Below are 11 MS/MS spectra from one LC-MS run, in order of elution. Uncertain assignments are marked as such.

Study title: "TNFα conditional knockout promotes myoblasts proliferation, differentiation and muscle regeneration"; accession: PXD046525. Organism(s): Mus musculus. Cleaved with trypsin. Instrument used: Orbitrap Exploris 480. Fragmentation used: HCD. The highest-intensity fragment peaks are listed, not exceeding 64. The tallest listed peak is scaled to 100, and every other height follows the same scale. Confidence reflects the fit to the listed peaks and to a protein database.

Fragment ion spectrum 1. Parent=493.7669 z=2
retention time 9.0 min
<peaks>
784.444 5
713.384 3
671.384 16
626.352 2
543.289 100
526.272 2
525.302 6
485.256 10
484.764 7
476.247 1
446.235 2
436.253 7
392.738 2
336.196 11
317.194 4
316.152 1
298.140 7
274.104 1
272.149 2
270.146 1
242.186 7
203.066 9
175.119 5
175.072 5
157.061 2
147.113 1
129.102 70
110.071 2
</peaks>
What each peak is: y1+ at 175.119; y3+ at 317.194; y4+ at 446.235; y5+ at 543.289; y5++ at 272.149; y6+ at 671.384; y6++ at 336.196; y7++ at 392.738; y8++ at 436.253; b2+ at 203.066; b3+ at 316.152; b3-H2O+ at 298.140; a2+ at 175.072; precursor-H2O++ at 484.764; precursor-NH3++ at 485.256; internal-LK at 242.186
Peptide: N[+0.9840]SLKPEAAR (99%)
Modifications: deamidation on N1 | Chemical formula: C41H71N13O15 | Backbone bonds with an ion: 7 of 8 | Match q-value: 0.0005 | Measured neutral mass: 985.519 Da | Order not fixed by the main ion series: none

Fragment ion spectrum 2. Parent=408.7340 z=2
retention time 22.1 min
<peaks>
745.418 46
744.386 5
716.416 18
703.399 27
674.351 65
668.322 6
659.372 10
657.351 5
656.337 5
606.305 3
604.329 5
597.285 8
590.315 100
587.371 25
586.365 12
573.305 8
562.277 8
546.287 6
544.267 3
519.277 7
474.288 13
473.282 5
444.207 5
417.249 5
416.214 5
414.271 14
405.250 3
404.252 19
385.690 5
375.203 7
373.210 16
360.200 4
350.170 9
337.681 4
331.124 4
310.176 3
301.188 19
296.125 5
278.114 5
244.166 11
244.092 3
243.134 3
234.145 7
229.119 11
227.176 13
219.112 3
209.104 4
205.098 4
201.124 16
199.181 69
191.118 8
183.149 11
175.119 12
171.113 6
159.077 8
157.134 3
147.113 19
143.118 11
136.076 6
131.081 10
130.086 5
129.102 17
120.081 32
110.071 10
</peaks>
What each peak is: y1+ at 147.113; y2+ at 244.166; y3+ at 301.188; y4+ at 414.271; y7+ at 745.418; b2+ at 171.113; b6+ at 573.305; y1-H2O+ at 129.102; y1-NH3+ at 130.086; a2+ at 143.118; immonium Y at 136.076
Peptide: AVS[-18.0106]YLGPK (90%)
Modifications: dehydration on S3 | Chemical formula: C39H61N9O10 | Backbone bonds with an ion: 6 of 7 | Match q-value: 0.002 | Measured neutral mass: 815.453 Da | Order not fixed by the main ion series: S3-Y4

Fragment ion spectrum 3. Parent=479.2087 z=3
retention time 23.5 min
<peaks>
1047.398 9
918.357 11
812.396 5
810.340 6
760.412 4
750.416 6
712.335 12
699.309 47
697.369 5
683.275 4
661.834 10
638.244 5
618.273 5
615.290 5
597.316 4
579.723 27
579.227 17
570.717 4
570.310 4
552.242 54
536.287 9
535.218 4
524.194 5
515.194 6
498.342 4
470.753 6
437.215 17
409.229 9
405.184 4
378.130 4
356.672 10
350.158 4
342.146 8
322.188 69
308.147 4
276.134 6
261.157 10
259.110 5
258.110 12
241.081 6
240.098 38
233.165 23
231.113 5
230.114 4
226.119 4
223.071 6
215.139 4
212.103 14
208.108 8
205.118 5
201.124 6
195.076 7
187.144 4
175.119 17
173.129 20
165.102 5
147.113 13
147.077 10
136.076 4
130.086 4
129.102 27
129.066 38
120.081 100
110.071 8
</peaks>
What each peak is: y1+ at 175.119; y5+ at 615.290; y5++ at 308.147; y6+ at 712.335; y6++ at 356.672; y8+ at 918.357; y9+ at 1047.398; y9++ at 524.194; b2+ at 261.157; y9-H2O++ at 515.194; y10-H2O++ at 579.227; y10-NH3++ at 579.723; a2+ at 233.165; immonium H at 110.071; immonium F at 120.081
Peptide: LFQECCPHSTDR (98%)
Modifications: none | Chemical formula: C59H90N18O20S2 | Backbone bonds with an ion: 6 of 11 | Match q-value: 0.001 | Measured neutral mass: 1434.604 Da | Order not fixed by the main ion series: L1-F2, H8-D11

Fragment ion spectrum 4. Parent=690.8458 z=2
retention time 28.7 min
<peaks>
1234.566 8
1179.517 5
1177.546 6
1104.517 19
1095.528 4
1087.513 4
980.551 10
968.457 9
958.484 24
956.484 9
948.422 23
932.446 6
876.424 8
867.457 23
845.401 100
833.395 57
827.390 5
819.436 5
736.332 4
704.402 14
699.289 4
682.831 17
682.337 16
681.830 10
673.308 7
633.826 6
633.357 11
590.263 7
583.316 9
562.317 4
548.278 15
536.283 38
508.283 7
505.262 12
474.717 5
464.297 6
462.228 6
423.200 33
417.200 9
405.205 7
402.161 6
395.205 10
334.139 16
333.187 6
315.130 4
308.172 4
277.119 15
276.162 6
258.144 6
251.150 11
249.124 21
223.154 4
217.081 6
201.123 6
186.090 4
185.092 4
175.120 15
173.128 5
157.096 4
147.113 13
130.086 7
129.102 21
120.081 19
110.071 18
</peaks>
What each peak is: y1+ at 147.113; y4+ at 505.262; y7+ at 845.401; y8+ at 958.484; y9++ at 548.278; b4+ at 423.200; b5+ at 536.283; b8+ at 876.424; b11+ at 1234.566; y1-H2O+ at 129.102; y1-NH3+ at 130.086; y7-H2O+ at 827.390; b10-H2O+ at 1087.513; a3+ at 258.144; a4+ at 395.205; precursor-H2O++ at 681.830; internal-DT at 217.081; internal-LH-CO at 223.154; internal-LH at 251.150; internal-GLH at 308.172; immonium H at 110.071
Peptide: N[+0.9840]GLHLPQDTQEK (75%); else anything else (25%)
Measured neutral mass: 1379.677 Da

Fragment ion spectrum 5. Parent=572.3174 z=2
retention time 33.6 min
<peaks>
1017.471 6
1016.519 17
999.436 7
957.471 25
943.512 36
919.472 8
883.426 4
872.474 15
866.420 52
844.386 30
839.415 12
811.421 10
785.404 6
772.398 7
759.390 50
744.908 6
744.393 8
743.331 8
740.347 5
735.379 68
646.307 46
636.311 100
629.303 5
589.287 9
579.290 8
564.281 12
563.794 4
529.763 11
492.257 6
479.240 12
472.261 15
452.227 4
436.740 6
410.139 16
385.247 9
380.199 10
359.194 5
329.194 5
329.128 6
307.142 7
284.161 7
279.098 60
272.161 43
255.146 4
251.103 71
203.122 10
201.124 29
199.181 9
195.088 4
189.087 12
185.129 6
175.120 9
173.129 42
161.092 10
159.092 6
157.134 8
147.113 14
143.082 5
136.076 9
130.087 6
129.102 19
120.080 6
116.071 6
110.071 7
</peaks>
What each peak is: y1+ at 175.120; y3+ at 452.227; y4+ at 589.287; y5+ at 646.307; y6+ at 759.390; y6++ at 380.199; y7+ at 872.474; y7++ at 436.740; y8+ at 943.512; y8++ at 472.261; b2+ at 201.124; b3+ at 272.161; b4+ at 385.247; a2+ at 173.129; immonium H at 110.071; immonium Y at 136.076
Peptide: SIAILGHYNR (99%)
Modifications: none | Chemical formula: C51H82N16O14 | Backbone bonds with an ion: 7 of 9 | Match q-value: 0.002 | Measured neutral mass: 1142.620 Da | Specificity: one end was not made by the enzyme | Order not fixed by the main ion series: S1-I2, Y8-N9

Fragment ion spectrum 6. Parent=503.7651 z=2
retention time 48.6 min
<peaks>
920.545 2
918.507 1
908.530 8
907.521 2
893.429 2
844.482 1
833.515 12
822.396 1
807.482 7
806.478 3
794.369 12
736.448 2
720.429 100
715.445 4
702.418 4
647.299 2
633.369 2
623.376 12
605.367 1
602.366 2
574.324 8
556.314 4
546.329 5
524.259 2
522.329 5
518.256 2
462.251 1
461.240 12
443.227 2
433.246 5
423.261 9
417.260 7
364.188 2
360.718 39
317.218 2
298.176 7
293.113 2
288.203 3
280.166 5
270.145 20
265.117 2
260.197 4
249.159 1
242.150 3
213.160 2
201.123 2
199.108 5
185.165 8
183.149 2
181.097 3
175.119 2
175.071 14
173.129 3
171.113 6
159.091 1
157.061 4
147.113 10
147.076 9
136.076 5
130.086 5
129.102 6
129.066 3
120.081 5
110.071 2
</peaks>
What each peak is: y1+ at 175.119; y2+ at 288.203; y4+ at 518.256; y5+ at 647.299; y6+ at 794.369; y7+ at 893.429; b2+ at 213.160; a2+ at 185.165; immonium F at 120.081
Peptide: LVFEDDLR (85%); else anything else (15%)
Modifications: none | Chemical formula: C45H71N11O15 | Backbone bonds with an ion: 6 of 7 | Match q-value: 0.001 | Measured neutral mass: 1005.516 Da | Specificity: one end was not made by the enzyme | Order not fixed by the main ion series: none

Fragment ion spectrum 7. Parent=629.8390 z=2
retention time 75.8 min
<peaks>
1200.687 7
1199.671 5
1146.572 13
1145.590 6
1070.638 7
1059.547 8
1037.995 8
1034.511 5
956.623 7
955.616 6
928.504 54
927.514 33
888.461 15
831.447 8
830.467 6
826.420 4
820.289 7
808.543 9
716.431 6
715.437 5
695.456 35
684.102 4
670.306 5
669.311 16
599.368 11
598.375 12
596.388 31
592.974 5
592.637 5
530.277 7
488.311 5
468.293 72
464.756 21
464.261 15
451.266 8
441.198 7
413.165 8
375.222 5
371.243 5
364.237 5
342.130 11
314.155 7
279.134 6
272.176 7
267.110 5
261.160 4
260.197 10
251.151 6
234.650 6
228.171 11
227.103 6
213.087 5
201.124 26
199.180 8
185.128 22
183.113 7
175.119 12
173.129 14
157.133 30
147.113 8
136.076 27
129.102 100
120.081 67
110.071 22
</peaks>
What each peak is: y1+ at 147.113; y2+ at 260.197; y3+ at 375.222; y4+ at 488.311; y6+ at 715.437; y7+ at 830.467; y8+ at 927.514; y8++ at 464.261; y10+ at 1145.590; b2+ at 201.124; y1-H2O+ at 129.102; b2-H2O+ at 183.113; b3-H2O+ at 314.155; a2+ at 173.129
Peptide: ISMPDLNLN[+0.9840]LK (65%); else anything else (35%)
Measured neutral mass: 1257.663 Da

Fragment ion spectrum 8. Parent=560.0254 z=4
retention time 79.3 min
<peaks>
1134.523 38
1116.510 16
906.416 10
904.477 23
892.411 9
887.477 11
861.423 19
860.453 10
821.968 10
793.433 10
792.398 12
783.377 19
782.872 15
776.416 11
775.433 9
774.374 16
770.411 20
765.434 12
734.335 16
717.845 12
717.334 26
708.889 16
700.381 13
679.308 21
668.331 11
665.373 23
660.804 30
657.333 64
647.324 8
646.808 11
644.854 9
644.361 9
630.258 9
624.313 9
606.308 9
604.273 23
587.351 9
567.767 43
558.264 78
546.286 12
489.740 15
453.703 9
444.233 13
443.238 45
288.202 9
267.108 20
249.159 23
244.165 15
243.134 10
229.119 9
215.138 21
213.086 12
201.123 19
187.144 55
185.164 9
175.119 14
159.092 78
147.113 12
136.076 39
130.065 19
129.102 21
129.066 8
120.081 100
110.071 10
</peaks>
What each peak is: y1+ at 175.119; y5+ at 443.238; y6+ at 558.264; y7+ at 657.333; y8+ at 770.411; b2+ at 267.108; b5+ at 630.258; b9+ at 1134.523; b9++ at 567.767; b10++ at 660.804; b11++ at 734.335; b9-H2O+ at 1116.510; internal-GA at 129.066; internal-LE-CO at 215.138; internal-LE at 243.134; immonium H at 110.071; immonium F at 120.081; immonium Y at 136.076; immonium W at 159.092
Peptide: EHPEHYVLEWFLVDGT[-18.0106]GAR (85%); else anything else (15%)
Modifications: dehydration on T16 | Chemical formula: C104H145N27O29 | Backbone bonds with an ion: 9 of 18 | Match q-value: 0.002 | Measured neutral mass: 2236.072 Da | Order not fixed by the main ion series: E1-H2, P3-H5, Y6-E9, G15-A18

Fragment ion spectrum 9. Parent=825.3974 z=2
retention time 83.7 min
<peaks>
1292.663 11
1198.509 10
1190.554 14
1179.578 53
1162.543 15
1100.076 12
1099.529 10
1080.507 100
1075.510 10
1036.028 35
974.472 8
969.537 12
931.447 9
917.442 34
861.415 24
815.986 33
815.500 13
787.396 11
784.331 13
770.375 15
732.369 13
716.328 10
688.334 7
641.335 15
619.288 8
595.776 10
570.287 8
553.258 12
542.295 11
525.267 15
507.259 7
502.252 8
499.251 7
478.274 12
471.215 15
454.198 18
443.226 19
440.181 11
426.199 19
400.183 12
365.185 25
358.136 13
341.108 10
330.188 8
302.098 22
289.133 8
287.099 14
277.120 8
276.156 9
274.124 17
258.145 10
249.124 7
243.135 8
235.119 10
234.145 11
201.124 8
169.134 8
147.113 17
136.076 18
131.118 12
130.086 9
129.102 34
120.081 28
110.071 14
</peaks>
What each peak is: y1+ at 147.113; y2+ at 234.145; y3+ at 365.185; y4+ at 478.274; y5+ at 641.335; y6+ at 770.375; y7+ at 917.442; y8+ at 1080.507; y9+ at 1179.578; y10+ at 1292.663; y12++ at 732.369; b4+ at 358.136; b5+ at 471.215; b6+ at 570.287; y1-H2O+ at 129.102; y1-NH3+ at 130.086; y9-NH3+ at 1162.543; b4-NH3+ at 341.108; b5-NH3+ at 454.198; b6-NH3+ at 553.258; b7-NH3+ at 716.328; a5+ at 443.226; a6+ at 542.295; internal-FE-CO at 249.124; internal-FE at 277.120; internal-N[+0.9840]GN at 287.099; internal-N[+0.9840]GNL at 400.183; internal-YFE at 440.181; immonium F at 120.081; immonium Y at 136.076
Peptide: AN[+0.9840]GNLVYFEYIMSK (98%)
Modifications: deamidation on N2 | Chemical formula: C76H112N16O23S | Backbone bonds with an ion: 11 of 13 | Measured neutral mass: 1648.780 Da | Order not fixed by the main ion series: A1-N2, G3-N4

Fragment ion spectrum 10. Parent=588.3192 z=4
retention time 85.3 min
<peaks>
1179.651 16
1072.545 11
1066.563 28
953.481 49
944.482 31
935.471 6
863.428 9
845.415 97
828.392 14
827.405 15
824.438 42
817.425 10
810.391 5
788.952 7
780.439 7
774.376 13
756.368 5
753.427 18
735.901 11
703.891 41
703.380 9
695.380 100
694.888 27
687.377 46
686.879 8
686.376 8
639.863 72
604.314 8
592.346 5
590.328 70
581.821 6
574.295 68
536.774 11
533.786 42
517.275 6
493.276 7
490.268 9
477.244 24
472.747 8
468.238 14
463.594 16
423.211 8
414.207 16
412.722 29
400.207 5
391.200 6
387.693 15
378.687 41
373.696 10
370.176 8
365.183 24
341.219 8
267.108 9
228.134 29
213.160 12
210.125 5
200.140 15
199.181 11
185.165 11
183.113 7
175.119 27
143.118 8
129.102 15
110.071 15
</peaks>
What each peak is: y1+ at 175.119; y4+ at 517.275; y5+ at 574.295; y6+ at 687.377; y7+ at 824.438; y7++ at 412.722; y8+ at 953.481; y8++ at 477.244; y9+ at 1066.563; y9++ at 533.786; y10+ at 1179.651; y10++ at 590.328; y11++ at 639.863; y12++ at 703.891; y13++ at 753.427; y14++ at 788.952; b3+ at 391.200; b4+ at 490.268; b5+ at 604.314; b7+ at 774.376; b7++ at 387.693; b8+ at 845.415; b8++ at 423.211; b9+ at 944.482; b9++ at 472.747; b10+ at 1072.545; b10++ at 536.774; y8-H2O+ at 935.471; y8-H2O++ at 468.238; y10-NH3++ at 581.821; y12-H2O++ at 694.888; y12-NH3++ at 695.380; y14-NH3++ at 780.439; b7-H2O+ at 756.368; b7-H2O++ at 378.687; b8-H2O+ at 827.405; b8-NH3+ at 828.392; b8-H2O++ at 414.207; a8+ at 817.425; internal-VL-CO at 185.165; internal-VQ-CO at 200.140; internal-VL at 213.160; internal-VQ at 228.134; internal-EH at 267.108; internal-QVL at 341.219; internal-LIEH at 493.276; immonium H at 110.071
Peptide: KFDVNT[-18.0106]SAVQVLIEHIGNLDR (60%); else KFDVNTS[-18.0106]AVQVLIEHIGNLDR (30%)
Too few site-determining ions to place the modification firmly.
Measured neutral mass: 2349.248 Da

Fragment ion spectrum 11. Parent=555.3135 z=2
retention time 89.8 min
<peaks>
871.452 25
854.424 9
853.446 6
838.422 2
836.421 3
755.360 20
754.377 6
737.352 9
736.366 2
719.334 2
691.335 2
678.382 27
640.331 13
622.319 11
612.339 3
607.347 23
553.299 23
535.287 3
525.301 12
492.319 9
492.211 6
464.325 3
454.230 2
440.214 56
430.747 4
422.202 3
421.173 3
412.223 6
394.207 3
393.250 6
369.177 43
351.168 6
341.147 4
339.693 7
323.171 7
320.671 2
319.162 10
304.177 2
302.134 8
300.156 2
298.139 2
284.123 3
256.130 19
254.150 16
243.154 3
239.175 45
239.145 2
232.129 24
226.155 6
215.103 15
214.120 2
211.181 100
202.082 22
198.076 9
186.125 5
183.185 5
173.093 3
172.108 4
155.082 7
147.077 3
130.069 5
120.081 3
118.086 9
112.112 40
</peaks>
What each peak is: y1+ at 118.086; y2+ at 232.129; y3+ at 319.162; y9+ at 871.452; b2+ at 239.175; b4+ at 393.250; b5+ at 492.319; b6+ at 607.347; b7+ at 678.382; y2-H2O+ at 214.120; y2-NH3+ at 215.103; y3-NH3+ at 302.134; y9-H2O+ at 853.446; y9-NH3+ at 854.424; a2+ at 211.181; a5+ at 464.325; internal-PG at 155.082; internal-SN at 202.082; internal-PGV at 254.150; internal-DAL at 300.156; internal-PGVD at 369.177; internal-PGVDA at 440.214; internal-PGVDAL at 553.299
Peptide: [+26.0157]-VLPGVDALSNV (90%)
Modifications: an acetaldehyde adduct on the N-terminus | Backbone bonds with an ion: 8 of 10 | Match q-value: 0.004 | Measured neutral mass: 1108.612 Da | Order not fixed by the main ion series: V1-L2, P3-G4